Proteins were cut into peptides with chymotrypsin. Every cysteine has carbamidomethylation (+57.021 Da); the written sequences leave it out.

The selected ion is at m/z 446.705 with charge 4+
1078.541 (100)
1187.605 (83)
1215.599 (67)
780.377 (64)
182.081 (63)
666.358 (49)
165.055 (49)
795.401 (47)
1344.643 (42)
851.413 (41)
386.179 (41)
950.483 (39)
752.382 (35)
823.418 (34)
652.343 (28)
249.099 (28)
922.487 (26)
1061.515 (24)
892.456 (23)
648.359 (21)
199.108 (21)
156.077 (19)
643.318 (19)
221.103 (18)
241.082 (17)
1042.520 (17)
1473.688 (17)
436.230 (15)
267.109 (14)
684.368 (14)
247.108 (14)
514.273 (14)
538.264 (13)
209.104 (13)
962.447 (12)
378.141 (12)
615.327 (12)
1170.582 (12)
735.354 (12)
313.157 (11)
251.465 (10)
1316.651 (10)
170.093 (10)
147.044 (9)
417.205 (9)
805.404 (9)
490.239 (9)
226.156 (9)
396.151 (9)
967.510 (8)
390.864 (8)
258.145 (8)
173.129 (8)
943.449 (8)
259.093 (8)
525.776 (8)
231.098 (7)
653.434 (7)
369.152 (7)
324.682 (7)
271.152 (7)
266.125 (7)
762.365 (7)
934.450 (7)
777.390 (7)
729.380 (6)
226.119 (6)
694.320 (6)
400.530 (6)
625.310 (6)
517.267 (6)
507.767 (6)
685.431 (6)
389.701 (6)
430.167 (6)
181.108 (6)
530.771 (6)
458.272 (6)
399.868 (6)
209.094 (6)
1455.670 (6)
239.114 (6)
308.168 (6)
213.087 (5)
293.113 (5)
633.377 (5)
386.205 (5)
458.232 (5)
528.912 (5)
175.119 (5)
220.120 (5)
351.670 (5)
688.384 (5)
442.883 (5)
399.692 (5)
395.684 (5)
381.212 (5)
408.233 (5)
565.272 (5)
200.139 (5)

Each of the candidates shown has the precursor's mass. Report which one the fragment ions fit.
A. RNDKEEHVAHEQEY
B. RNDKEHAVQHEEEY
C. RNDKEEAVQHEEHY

The answer is B. The counts of b and y ions that match are 6 for A, 12 for B and 5 for C.

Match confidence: very strong, 99%
Interpreted peaks: 182.081 (y1); 271.152 (b2); 386.179 (b3); 514.273 (b4); 643.318 (b5); 780.377 (b6); 851.413 (b7); 950.483 (b8); 1078.541 (b9); 1215.599 (b10); 1344.643 (b11); 1473.688 (b12); 293.113 (y2-H2O); 369.152 (b3-NH3); 625.310 (b5-H2O); 313.157 (b5-H2O++); 762.365 (b6-H2O); 417.205 (b7-H2O++); 1061.515 (b9-NH3); 530.771 (b9-H2O++); 1455.670 (b12-H2O); 752.382 (a6); 823.418 (a7); 922.487 (a8); 1187.605 (a10); 1316.651 (a11); 378.141 (internal-HEE-H2O); 396.151 (internal-HEE); 436.230 (internal-HAVQ)